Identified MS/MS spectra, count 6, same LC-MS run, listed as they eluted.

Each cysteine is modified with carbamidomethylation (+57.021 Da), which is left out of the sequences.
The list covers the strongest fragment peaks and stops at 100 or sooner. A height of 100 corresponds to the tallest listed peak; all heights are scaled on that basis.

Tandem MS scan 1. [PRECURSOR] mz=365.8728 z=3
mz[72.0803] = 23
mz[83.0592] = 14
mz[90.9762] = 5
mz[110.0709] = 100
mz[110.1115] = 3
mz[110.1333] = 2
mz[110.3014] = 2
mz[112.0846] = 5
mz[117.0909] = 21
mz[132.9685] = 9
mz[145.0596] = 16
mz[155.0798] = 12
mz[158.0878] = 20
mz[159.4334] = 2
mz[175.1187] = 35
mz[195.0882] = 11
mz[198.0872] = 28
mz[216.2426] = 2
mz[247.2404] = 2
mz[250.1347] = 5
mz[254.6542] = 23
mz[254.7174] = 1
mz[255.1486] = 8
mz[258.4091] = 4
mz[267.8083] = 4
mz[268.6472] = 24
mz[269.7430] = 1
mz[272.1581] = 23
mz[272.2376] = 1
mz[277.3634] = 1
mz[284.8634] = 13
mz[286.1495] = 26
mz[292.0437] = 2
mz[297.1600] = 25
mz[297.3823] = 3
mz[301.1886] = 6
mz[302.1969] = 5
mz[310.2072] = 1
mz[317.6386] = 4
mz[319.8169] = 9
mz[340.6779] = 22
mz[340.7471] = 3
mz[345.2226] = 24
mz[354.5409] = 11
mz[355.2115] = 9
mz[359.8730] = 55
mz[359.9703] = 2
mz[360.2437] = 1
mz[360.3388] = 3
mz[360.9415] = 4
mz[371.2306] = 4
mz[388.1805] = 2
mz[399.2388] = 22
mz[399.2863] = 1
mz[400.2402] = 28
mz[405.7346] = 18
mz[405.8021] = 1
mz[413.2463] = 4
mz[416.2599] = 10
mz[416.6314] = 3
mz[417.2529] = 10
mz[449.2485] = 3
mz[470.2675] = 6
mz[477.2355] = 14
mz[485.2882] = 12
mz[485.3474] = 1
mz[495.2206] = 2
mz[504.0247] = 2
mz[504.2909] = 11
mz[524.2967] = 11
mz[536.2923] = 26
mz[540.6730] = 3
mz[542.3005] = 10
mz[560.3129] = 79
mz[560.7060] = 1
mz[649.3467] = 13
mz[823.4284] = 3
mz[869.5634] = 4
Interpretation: RELHGSAAVR (prob. 0.99)
Fragment annotation:
m/z 72.0803: V immonium
m/z 110.0709: H immonium
m/z 145.0596: int(GS)
m/z 175.1187: y1+
m/z 195.0882: int(HG)
m/z 268.6472: b4++
m/z 286.1495: b2+
m/z 297.1600: b5++
m/z 340.6779: b6++
m/z 345.2226: y3+
m/z 399.2388: b3+
m/z 405.7346: y8++
m/z 416.2599: y4+
m/z 536.2923: b4+
m/z 542.3005: y6-H2O+
m/z 560.3129: y6+

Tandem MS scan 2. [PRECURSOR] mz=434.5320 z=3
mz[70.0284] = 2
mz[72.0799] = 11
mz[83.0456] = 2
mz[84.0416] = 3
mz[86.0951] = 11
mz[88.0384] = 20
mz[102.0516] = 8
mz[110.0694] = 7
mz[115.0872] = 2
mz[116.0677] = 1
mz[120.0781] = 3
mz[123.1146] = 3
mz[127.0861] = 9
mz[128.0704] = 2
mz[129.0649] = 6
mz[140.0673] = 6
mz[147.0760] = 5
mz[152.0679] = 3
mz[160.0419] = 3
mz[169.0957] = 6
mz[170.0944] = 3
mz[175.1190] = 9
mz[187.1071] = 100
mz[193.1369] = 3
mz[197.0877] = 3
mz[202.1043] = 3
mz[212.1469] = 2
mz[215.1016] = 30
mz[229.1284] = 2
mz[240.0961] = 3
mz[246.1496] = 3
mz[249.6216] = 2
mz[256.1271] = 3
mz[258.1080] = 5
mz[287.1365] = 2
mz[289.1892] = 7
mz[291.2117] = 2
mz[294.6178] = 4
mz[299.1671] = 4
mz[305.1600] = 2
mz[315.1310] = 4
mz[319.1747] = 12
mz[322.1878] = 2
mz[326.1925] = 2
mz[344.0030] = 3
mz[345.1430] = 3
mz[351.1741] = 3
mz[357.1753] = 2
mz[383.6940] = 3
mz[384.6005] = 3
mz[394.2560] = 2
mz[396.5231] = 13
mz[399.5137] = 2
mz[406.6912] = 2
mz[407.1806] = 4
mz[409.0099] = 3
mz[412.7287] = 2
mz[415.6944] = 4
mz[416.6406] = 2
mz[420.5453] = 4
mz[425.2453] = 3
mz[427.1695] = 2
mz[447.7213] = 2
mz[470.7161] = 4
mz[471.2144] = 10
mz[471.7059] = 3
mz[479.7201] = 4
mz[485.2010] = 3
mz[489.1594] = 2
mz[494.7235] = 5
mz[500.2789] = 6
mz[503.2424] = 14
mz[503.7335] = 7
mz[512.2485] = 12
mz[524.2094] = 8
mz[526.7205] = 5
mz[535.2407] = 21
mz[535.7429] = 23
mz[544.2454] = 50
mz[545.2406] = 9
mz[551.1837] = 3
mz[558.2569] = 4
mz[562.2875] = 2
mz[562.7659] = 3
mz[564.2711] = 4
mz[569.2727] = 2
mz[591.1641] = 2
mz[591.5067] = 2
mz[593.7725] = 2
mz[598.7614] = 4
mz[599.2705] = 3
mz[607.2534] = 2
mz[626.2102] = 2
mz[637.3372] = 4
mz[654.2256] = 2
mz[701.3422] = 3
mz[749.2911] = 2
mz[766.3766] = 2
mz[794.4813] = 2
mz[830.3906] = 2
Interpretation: DVEQEHM[Oxidation]LER (prob. 0.99)
Fragment annotation:
m/z 72.0799: V immonium
m/z 86.0951: L/I immonium
m/z 88.0384: a1+
m/z 110.0694: H immonium
m/z 175.1190: y1+
m/z 187.1071: a2+
m/z 215.1016: b2+
m/z 240.0961: int(EQ-H2O)
m/z 258.1080: int(EQ)
m/z 287.1365: y2-NH3+
m/z 319.1747: y5-CH4SO++
m/z 351.1741: y5++
m/z 357.1753: int(VEQ)
m/z 383.6940: y6-CH4SO++
m/z 406.6912: y6-H2O++
m/z 407.1806: y6-NH3++
m/z 415.6944: y6++
m/z 447.7213: y7-CH4SO++
m/z 470.7161: y7-H2O++
m/z 471.2144: y7-NH3++
m/z 479.7201: y7++
m/z 500.2789: y4-CH4SO+
m/z 512.2485: y8-CH4SO++
m/z 524.2094: int(EQEH)
m/z 535.2407: y8-H2O++
m/z 535.7429: y8-NH3++
m/z 544.2454: y8++
m/z 564.2711: y4+
m/z 593.7725: y9++
m/z 637.3372: y5-CH4SO+
m/z 701.3422: y5+
m/z 830.3906: y6+

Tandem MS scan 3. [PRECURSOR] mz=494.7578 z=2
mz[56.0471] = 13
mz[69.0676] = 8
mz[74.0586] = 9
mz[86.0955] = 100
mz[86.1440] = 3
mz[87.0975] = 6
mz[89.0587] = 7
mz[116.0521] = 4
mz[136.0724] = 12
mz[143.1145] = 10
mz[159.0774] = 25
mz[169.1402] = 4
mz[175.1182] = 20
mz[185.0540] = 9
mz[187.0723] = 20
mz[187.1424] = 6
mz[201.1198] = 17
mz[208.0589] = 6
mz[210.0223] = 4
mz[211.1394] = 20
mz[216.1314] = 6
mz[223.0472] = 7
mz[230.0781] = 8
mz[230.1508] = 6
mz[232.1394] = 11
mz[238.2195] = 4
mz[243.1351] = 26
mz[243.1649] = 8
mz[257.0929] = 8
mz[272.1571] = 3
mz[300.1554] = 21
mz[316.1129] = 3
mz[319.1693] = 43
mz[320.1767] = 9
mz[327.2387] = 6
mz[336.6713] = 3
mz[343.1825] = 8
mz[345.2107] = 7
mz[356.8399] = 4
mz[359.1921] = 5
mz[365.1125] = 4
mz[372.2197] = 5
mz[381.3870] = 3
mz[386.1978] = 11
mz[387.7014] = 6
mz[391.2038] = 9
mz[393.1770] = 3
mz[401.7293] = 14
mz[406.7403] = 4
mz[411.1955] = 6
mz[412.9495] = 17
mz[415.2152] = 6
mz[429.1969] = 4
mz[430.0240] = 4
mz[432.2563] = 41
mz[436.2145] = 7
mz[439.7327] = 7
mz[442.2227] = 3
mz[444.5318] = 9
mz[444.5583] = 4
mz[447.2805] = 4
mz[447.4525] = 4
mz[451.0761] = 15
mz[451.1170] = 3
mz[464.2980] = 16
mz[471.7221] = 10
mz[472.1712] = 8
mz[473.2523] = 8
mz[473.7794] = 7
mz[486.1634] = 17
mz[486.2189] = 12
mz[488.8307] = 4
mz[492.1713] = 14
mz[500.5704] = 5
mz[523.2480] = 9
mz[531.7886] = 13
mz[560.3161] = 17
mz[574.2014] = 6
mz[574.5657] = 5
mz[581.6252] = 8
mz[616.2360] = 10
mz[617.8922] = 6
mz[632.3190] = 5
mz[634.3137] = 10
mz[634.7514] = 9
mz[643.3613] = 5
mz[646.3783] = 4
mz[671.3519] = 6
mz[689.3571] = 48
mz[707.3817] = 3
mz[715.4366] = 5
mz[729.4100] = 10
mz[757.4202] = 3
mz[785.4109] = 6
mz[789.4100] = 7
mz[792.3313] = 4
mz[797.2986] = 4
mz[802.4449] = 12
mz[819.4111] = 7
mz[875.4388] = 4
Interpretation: DAIEQLSGR (prob. 0.99)
Fragment annotation:
m/z 86.0955: L/I immonium
m/z 87.0975: L/I immonium 13C
m/z 159.0774: a2+
m/z 175.1182: y1+
m/z 187.0723: b2+
m/z 232.1394: y2+
m/z 272.1571: a3+
m/z 300.1554: b3+
m/z 319.1693: y3+
m/z 336.6713: y6-NH3++
m/z 401.7293: y7++
m/z 411.1955: b4-H2O+
m/z 429.1969: b4+
m/z 432.2563: y4+
m/z 560.3161: y5+
m/z 671.3519: y6-H2O+
m/z 689.3571: y6+
m/z 785.4109: y7-NH3+
m/z 802.4449: y7+

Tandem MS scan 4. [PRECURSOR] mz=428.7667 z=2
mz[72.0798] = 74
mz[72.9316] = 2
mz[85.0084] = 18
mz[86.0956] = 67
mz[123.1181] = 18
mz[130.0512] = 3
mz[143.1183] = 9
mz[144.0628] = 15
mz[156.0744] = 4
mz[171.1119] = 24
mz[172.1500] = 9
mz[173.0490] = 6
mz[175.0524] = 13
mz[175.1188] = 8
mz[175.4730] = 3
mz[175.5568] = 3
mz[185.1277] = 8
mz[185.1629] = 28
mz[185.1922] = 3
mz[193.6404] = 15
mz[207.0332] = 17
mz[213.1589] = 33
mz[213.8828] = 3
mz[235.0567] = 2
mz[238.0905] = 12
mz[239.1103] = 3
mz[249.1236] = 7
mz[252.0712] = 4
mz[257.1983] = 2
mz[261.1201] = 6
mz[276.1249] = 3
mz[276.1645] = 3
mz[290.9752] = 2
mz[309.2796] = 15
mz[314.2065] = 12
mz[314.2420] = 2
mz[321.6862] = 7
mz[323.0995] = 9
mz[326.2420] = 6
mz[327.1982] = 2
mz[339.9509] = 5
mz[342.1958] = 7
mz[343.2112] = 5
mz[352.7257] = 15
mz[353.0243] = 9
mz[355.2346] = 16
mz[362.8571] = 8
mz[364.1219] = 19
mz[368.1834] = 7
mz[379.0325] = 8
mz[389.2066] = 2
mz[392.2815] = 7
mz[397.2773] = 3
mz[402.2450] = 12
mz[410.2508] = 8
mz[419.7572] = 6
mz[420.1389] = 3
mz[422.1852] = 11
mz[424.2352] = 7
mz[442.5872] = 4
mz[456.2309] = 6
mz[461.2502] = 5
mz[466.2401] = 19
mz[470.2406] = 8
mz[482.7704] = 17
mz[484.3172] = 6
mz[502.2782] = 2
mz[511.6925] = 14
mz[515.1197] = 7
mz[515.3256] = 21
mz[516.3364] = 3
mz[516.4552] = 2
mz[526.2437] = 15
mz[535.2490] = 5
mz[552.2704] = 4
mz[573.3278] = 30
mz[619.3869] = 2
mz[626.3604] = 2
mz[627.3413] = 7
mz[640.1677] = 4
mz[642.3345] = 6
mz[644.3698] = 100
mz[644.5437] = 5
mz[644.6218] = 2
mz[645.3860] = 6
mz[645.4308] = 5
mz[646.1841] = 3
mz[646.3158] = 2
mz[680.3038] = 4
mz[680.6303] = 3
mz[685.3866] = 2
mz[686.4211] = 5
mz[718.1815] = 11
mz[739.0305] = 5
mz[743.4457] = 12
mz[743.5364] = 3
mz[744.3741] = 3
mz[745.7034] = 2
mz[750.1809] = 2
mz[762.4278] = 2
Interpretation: LVELLNR (prob. 0.95)
Fragment annotation:
m/z 72.0798: V immonium
m/z 86.0956: L/I immonium
m/z 175.1188: y1+
m/z 185.1629: a2+
m/z 213.1589: b2+
m/z 314.2065: a3+
m/z 342.1958: b3+
m/z 402.2450: y3+
m/z 419.7572: precursor-H2O++
m/z 515.3256: y4+
m/z 626.3604: y5-H2O+
m/z 627.3413: y5-NH3+
m/z 644.3698: y5+
m/z 743.4457: y6+

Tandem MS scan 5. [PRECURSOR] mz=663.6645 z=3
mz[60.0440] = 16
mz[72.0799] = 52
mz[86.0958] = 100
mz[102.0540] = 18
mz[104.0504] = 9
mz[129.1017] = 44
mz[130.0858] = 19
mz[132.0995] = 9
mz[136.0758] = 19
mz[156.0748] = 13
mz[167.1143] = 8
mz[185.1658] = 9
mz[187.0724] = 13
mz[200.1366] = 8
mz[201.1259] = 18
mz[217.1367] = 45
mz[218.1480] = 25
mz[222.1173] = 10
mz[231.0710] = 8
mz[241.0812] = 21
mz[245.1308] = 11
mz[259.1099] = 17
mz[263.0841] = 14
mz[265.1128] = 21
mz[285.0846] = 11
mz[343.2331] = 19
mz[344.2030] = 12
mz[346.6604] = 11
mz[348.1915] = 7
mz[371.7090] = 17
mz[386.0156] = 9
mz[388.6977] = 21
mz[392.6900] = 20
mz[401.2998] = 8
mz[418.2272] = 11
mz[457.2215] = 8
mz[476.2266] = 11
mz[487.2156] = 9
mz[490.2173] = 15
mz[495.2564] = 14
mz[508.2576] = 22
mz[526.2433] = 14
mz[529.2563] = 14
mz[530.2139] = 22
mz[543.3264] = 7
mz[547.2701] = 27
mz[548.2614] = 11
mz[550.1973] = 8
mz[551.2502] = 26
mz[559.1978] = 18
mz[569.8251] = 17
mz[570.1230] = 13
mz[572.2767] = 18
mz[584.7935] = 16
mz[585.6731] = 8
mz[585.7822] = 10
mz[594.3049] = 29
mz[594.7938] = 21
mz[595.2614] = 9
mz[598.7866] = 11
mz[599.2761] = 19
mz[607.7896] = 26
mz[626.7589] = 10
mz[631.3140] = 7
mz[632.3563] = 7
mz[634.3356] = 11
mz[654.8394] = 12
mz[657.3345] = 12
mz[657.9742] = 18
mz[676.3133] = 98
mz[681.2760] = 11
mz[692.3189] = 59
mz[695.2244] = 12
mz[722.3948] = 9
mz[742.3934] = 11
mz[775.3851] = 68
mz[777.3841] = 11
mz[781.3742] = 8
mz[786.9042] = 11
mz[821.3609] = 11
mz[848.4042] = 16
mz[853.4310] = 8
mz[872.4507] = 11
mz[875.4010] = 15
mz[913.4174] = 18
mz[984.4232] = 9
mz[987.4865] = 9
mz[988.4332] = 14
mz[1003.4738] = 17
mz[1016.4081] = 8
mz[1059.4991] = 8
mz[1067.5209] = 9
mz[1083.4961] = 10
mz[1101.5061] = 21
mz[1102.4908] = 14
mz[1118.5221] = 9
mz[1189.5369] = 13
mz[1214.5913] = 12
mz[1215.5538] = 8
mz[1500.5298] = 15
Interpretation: IKTAEQEADDIVEEAEAK (prob. 0.99)
Fragment annotation:
m/z 72.0799: V immonium
m/z 86.0958: L/I immonium
m/z 102.0540: E immonium
m/z 129.1017: y1-H2O+
m/z 130.0858: y1-NH3+
m/z 201.1259: y2-NH3+
m/z 218.1480: y2+
m/z 343.2331: b3+
m/z 418.2272: y4+
m/z 529.2563: y5-H2O+
m/z 547.2701: y5+
m/z 551.2502: b10++
m/z 598.7866: b11-H2O++
m/z 599.2761: b11-NH3++
m/z 607.7896: b11++
m/z 657.3345: b12++
m/z 657.9742: precursor-NH3+++
m/z 676.3133: y6+
m/z 775.3851: y7+
m/z 777.3841: b14-H2O++
m/z 853.4310: b8-H2O+
m/z 913.4174: b17-NH3++
m/z 1083.4961: b10-H2O+
m/z 1101.5061: b10+
m/z 1118.5221: y10+
m/z 1189.5369: y11+
m/z 1214.5913: b11+

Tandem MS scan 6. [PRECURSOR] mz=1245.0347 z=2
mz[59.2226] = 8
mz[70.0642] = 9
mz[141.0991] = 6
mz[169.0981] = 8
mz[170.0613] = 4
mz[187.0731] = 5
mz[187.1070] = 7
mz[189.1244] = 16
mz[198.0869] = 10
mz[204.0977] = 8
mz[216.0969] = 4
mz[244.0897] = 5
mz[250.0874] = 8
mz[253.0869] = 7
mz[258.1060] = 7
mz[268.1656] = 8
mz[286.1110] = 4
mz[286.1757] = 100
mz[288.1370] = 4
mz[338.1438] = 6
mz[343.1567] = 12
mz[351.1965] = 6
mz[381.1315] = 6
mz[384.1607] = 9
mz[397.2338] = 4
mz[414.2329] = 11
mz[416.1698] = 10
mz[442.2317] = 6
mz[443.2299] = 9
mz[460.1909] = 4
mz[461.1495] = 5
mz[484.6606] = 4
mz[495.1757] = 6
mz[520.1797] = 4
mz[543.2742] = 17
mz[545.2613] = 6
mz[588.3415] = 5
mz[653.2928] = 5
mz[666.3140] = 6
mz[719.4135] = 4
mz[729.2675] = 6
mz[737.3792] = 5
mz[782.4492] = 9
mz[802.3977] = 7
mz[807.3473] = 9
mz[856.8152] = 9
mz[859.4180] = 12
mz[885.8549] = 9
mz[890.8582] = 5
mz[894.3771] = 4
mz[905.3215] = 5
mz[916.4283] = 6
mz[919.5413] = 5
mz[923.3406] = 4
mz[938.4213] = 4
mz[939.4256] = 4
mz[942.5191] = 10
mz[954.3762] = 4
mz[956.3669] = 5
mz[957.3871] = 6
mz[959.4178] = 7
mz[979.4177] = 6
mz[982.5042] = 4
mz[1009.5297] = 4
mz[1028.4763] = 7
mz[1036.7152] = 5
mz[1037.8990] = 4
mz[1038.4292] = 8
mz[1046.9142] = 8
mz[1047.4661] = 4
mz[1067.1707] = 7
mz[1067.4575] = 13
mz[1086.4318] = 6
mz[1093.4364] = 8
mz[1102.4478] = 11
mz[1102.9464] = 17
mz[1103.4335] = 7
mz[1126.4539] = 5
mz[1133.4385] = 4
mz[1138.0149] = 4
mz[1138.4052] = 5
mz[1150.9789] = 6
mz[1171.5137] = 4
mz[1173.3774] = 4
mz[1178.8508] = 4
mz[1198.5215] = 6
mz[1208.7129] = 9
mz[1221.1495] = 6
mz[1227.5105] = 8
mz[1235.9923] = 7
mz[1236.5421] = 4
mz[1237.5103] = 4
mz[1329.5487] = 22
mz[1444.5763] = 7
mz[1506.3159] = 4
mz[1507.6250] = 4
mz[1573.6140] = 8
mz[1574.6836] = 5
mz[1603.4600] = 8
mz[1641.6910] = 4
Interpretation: TWGDLHDIEMMDEGGTTGEQPAV (prob. 0.99)
Fragment annotation:
m/z 70.0642: P immonium
m/z 189.1244: y2+
m/z 198.0869: int(GGT-H2O)
m/z 216.0969: int(GGT)
m/z 268.1656: y3-H2O+
m/z 286.1757: y3+
m/z 288.1370: b2+
m/z 414.2329: y4+
m/z 460.1909: b4+
m/z 543.2742: y5+
m/z 802.3977: y8+
m/z 807.3473: b7-H2O+
m/z 859.4180: y9+
m/z 885.8549: b16-H2O++
m/z 916.4283: y10+
m/z 938.4213: b8+
m/z 939.4256: b8+ 13C
m/z 1038.4292: b19++
m/z 1093.4364: b20-H2O++
m/z 1102.4478: b20++
m/z 1102.9464: b20++ 13C
m/z 1150.9789: b21++
m/z 1198.5215: b10+
m/z 1236.5421: precursor-NH3++
m/z 1329.5487: b11+
m/z 1444.5763: b12+
m/z 1573.6140: b13+

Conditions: The sample was obtained from Haloferax mediterranei ATCC 33500. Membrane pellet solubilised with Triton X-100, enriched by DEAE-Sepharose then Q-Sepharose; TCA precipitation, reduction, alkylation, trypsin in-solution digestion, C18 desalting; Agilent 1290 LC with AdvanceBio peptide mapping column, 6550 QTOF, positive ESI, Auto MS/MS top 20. The protein sample was treated with trypsin for digestion. Method used for fragmentation: CID.